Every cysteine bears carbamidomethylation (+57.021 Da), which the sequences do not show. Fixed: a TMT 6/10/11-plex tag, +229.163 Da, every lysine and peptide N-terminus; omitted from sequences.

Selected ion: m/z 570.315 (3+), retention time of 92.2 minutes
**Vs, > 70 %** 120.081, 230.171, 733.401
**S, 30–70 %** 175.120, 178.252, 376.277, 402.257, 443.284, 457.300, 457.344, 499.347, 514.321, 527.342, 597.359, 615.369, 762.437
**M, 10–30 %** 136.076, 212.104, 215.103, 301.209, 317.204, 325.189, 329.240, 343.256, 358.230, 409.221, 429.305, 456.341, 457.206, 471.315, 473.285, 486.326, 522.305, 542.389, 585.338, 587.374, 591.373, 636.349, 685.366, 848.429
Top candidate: VNATFVDPNIYAR, probability 99%
PTMs: only the fixed ones | Chemical formula: C75[13C]4H122N19[15N]O22 | Explained intensity: 60% | Bond coverage: 11 of 12 | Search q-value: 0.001 | Neutral mass: 1707.923 Da | Order not fixed by the main ion series: Y11-A12
Labelled peaks:
- 175.120: y_1+
- 409.221: y_3+
- 522.305: y_4+
- 636.349: y_5+
- 733.401: y_6+
- 848.429: y_7+
- 329.240: b_1+
- 443.284: b_2+
- 514.321: b_3+
- 615.369: b_4+
- 762.437: b_5+
- 597.359: b_4-H2O+
- 486.326: a_3+
- 587.374: a_4+
- 212.104: internal-PN
- 215.103: internal-VD
- 325.189: internal-PNI
- 120.081: immonium F
- 136.076: immonium Y
- 230.171: intact tag

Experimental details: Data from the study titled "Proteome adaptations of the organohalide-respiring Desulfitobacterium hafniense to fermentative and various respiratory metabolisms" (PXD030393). Material from Desulfitobacterium hafniense DCB-2 was analysed. Experimental condition: strain: DCB-2; material: cells; extract: OFF-Gel peptide fraction; fraction: 06. Digestion: trypsin. The fragmentation method was HCD, and the measurements were made on Orbitrap Fusion Lumos.